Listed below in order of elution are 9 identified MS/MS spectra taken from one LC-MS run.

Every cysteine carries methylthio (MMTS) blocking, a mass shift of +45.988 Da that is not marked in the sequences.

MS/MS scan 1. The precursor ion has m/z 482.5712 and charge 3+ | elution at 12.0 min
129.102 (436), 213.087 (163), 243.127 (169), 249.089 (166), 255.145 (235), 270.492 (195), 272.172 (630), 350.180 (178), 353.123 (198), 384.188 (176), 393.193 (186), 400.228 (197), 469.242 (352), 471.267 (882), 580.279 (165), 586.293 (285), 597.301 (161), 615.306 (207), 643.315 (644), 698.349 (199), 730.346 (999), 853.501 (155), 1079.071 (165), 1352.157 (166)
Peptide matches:
#1 KATANETSGDAQPR | firm, 99%
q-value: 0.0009
Assigned peaks: y2+ (272.172), y3+ (400.228), y4+ (471.267), y5+ (586.293), y6+ (643.315), y7+ (730.346), b6+ (615.306), y2-NH3+ (255.145), b5-NH3+ (469.242), b6-H2O+ (597.301), b7-H2O+ (698.349), b8-H2O++ (393.193)

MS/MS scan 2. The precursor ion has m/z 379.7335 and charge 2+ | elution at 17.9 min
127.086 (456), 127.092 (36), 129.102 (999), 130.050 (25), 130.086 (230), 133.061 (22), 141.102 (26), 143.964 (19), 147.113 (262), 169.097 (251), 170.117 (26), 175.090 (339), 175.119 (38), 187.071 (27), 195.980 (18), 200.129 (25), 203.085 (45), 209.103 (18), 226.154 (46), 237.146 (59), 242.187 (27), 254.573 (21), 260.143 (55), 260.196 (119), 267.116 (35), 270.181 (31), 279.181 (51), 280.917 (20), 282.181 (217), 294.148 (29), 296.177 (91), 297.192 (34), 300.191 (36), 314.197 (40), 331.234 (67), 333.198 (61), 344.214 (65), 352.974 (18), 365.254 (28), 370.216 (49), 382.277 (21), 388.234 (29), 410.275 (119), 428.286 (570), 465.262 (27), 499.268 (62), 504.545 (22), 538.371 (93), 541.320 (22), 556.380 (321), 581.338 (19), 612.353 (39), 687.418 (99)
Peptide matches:
#1 AMKPALK | firm, 99%
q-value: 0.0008
Protein's organism: Marchantia polymorpha
Assigned peaks: y1+ (147.113), y2+ (260.196), y3+ (331.234), y4+ (428.286), y5+ (556.380), y6+ (687.418), y6++ (344.214), b2+ (203.085), b5+ (499.268), b6+ (612.353), y1-H2O+ (129.102), y1-NH3+ (130.086), y2-H2O+ (242.187), y4-H2O+ (410.275), y5-NH3++ (270.181), a2+ (175.090), internal-PA-CO (141.102), internal-PA (169.097), internal-KP (226.154), internal-MK (260.143), internal-PAL (282.181), internal-KPA (297.192)

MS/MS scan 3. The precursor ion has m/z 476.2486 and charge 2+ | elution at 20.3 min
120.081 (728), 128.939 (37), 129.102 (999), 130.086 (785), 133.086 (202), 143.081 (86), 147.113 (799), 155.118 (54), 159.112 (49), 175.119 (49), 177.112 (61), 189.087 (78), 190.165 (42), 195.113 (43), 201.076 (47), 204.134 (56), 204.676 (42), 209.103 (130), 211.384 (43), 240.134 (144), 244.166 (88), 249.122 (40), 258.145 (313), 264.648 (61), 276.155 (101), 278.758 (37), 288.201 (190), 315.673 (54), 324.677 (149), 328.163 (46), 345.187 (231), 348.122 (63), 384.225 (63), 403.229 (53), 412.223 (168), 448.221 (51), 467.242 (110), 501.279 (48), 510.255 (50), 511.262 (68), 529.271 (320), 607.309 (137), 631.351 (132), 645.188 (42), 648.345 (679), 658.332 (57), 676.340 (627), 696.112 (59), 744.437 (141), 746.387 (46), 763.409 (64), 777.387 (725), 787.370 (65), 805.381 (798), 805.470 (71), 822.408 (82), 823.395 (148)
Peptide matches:
#1 STRPSFEK | firm, 99%
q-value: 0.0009
Assigned peaks: y1+ (147.113), y2+ (276.155), y4+ (510.255), y5+ (607.309), y6+ (763.409), b2+ (189.087), b3+ (345.187), b5+ (529.271), b6+ (676.340), b7+ (805.381), y1-H2O+ (129.102), y1-NH3+ (130.086), y2-H2O+ (258.145), y6-NH3+ (746.387), b3-NH3+ (328.163), b5-H2O+ (511.262), b6-H2O+ (658.332), b7-H2O+ (787.370), a5+ (501.279), a6+ (648.345), a7+ (777.387), precursor-H2O++ (467.242), imm(F) (120.081)

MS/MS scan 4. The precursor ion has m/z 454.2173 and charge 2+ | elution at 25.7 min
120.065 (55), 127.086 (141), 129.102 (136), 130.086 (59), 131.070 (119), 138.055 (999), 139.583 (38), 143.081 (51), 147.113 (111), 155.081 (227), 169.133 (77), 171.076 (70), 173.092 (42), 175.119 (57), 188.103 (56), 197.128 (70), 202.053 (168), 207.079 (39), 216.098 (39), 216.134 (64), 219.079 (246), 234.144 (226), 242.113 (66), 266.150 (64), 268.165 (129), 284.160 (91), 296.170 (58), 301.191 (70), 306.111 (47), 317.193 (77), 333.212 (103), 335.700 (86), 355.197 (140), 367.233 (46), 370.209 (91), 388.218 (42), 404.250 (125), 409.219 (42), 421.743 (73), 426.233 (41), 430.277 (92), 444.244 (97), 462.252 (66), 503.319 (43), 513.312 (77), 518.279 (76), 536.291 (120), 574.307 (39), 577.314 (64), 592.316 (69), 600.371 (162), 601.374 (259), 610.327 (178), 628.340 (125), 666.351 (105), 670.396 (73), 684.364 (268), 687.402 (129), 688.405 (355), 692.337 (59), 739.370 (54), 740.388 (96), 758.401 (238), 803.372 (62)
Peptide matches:
#1 NTDM(ox)LAAR | good, 90%
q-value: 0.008
Assigned peaks: y1+ (175.119), y3+ (317.193), y4+ (430.277), y5+ (577.314), y6+ (692.337), b2+ (216.098), y5-CH4SO+ (513.312), y6-CH4SO+ (628.340), a2+ (188.103)
Likely interfering peptide: AM(ox)SPVAVSK, 2+, precursor 453.24. Ions: y1+ (147.113), b2+ (219.079), y2+ (234.144), b3+ (306.111), y3+ (333.212), y4+ (404.250), y5+ (503.319), y6+ (600.371), y7+ (687.402)

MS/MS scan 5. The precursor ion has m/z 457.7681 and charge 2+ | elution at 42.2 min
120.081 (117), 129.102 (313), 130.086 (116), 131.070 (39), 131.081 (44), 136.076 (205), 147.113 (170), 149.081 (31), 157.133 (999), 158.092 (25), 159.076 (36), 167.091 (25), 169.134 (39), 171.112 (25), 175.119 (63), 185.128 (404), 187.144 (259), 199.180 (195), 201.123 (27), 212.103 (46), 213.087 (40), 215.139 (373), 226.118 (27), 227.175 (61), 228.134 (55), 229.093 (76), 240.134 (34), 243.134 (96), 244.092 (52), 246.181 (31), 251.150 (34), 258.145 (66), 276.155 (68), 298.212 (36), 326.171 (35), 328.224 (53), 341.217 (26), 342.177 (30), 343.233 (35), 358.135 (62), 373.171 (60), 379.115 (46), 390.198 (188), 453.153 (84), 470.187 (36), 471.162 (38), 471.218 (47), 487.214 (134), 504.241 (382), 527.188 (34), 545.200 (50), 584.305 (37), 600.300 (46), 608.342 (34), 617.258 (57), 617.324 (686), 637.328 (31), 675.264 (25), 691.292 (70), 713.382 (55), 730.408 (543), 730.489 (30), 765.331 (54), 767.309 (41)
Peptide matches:
#1 ALILNNEK | firm, 99%
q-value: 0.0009
Protein's organism: Marchantia polymorpha
Assigned peaks: y1+ (147.113), y2+ (276.155), y3+ (390.198), y4+ (504.241), y5+ (617.324), y6+ (730.408), b2+ (185.128), b3+ (298.212), y1-H2O+ (129.102), y1-NH3+ (130.086), y2-H2O+ (258.145), y3-NH3+ (373.171), y4-NH3+ (487.214), y5-NH3+ (600.300), y6-NH3+ (713.382), a2+ (157.133), internal-LI-CO (199.180), internal-LI (227.175), internal-LN (228.134), internal-NN (229.093), internal-NE (244.092), internal-ILN (341.217), internal-LNN (342.177), internal-NNE (358.135), internal-LNNE (471.218)

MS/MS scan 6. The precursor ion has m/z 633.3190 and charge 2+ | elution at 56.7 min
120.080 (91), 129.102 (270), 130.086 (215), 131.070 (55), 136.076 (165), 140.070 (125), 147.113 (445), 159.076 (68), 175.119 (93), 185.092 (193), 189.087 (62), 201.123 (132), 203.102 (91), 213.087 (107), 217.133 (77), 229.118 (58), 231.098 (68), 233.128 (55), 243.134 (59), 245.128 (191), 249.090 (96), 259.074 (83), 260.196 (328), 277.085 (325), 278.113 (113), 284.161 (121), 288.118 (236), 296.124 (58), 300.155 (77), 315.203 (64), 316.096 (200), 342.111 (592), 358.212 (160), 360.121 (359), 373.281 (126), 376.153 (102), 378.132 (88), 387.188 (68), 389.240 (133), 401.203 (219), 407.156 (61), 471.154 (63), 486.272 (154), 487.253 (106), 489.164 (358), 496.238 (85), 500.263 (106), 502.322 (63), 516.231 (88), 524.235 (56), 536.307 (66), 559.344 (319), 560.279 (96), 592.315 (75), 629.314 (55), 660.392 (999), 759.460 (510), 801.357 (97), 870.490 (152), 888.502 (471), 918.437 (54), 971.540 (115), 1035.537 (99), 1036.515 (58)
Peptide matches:
#1 ETM(ox)EVTGEILK | firm, 99%
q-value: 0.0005
Protein's organism: Marchantia polymorpha
Assigned peaks: y1+ (147.113), y2+ (260.196), y3+ (373.281), y4+ (502.322), y5+ (559.344), y6+ (660.392), y7+ (759.460), y8+ (888.502), y9+ (1035.537), b2+ (231.098), b3+ (378.132), y1-H2O+ (129.102), y1-NH3+ (130.086), y8-H2O+ (870.490), y9-CH4SO+ (971.540), y10-NH3++ (560.279), b2-H2O+ (213.087), b3-H2O+ (360.121), b4-H2O+ (489.164), a2+ (203.102), internal-TG (159.076), internal-VT (201.123), internal-EV (229.118), internal-EI (243.134), internal-TM(ox) (249.090), internal-M(ox)E-H2O (259.074), internal-M(ox)E (277.085), internal-TGE (288.118), internal-GEI (300.155), internal-M(ox)EV (376.153), internal-EVTG (387.188), internal-TGEI (401.203)

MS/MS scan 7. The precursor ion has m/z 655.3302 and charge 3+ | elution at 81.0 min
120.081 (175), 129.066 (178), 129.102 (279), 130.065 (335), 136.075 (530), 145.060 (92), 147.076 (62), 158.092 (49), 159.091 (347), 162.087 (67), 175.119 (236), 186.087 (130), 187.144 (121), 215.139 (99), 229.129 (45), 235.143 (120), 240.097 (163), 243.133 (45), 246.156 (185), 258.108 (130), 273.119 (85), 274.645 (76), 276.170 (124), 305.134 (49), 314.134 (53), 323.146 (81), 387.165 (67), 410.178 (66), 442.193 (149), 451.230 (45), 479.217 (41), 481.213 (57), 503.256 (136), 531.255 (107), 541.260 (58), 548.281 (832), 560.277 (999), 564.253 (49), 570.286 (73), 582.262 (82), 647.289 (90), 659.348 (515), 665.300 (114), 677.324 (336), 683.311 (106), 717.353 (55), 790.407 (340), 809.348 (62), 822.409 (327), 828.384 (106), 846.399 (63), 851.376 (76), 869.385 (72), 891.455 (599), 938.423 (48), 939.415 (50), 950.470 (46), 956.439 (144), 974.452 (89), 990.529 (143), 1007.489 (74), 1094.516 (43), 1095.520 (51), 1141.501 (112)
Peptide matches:
#1 EQFKPSEQVTLEPFER | firm, 99%
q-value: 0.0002
Protein's organism: Marchantia polymorpha
Assigned peaks: y1+ (175.119), y3+ (451.230), y4+ (548.281), y4++ (274.645), y5+ (677.324), y6+ (790.407), y7+ (891.455), y8+ (990.529), b2+ (258.108), b6+ (717.353), b7+ (846.399), b8+ (974.452), y1-NH3+ (158.092), y4-NH3+ (531.255), b2-H2O+ (240.097), b3-H2O+ (387.165), b7-H2O+ (828.384), b8-H2O+ (956.439), b8-NH3++ (479.217), internal-TL-CO (187.144), internal-TL (215.139), internal-LE (243.133), internal-FK (276.170), internal-PSE (314.134), internal-PSEQ (442.193), internal-PSEQV (541.260), imm(F) (120.081)

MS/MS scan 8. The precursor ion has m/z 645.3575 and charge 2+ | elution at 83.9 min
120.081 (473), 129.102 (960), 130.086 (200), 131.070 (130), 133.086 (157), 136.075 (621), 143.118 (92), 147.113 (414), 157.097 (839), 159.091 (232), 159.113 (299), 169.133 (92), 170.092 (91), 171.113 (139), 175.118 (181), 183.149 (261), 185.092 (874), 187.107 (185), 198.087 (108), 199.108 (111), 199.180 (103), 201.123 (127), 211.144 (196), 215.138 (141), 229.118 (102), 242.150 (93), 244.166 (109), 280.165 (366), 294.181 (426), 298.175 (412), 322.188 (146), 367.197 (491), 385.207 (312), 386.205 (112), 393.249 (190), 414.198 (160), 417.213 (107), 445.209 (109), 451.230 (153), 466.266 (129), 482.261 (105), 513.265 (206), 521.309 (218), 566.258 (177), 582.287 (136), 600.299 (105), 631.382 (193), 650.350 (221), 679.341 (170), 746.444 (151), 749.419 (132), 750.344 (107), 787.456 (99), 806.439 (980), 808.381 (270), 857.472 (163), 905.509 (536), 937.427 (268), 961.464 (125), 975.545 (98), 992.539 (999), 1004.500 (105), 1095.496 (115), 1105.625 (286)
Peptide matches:
#1 SPLSVGVEGAVFK | firm, 99%
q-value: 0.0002
Protein's organism: Marchantia polymorpha
Assigned peaks: y1+ (147.113), y2+ (294.181), y3+ (393.249), y5+ (521.309), y6+ (650.350), y7+ (749.419), y8+ (806.439), y9+ (905.509), y10+ (992.539), y11+ (1105.625), b2+ (185.092), b3+ (298.175), b4+ (385.207), y1-H2O+ (129.102), y1-NH3+ (130.086), b3-H2O+ (280.165), b4-H2O+ (367.197), b5-H2O+ (466.266), a2+ (157.097), internal-AV-CO (143.118), internal-SV-CO (159.113), internal-AV (171.113), internal-PL-CO (183.149), internal-SV (187.107), internal-LS (201.123), internal-PL (211.144), internal-VE (229.118), imm(F) (120.081)

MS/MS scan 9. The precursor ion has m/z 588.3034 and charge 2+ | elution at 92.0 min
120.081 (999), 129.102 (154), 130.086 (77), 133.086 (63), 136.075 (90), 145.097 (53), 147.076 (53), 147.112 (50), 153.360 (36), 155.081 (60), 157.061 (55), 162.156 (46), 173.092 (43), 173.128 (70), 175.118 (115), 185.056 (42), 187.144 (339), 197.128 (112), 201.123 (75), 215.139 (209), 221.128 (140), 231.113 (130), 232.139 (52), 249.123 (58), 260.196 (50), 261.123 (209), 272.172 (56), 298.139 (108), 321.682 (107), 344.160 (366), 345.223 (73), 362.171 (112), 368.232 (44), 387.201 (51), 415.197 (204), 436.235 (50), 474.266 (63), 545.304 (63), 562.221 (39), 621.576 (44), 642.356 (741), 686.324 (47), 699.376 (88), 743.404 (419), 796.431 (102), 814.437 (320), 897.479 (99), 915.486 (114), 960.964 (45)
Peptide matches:
#1 (ac)-AFTATPAELGR | firm, 99%
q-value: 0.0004
Assigned peaks: y1+ (175.118), y2+ (232.139), y3+ (345.223), y4+ (474.266), y5+ (545.304), y6+ (642.356), y6++ (321.682), y7+ (743.404), y8+ (814.437), y9+ (915.486), b2+ (261.123), b3+ (362.171), y8-H2O+ (796.431), y9-H2O+ (897.479), b3-H2O+ (344.160), b4-H2O+ (415.197), internal-TA-CO (145.097), internal-TA-H2O (155.081), internal-TA (173.092), internal-FT-CO (221.128), internal-FT-H2O (231.113), internal-FT (249.123), internal-PAE (298.139), imm(F) (120.081)

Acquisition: The sample was sourced from Marchantia polymorpha. Protease: trypsin. Mass spectrometer: Orbitrap Exploris 480. Fragmentation method: HCD.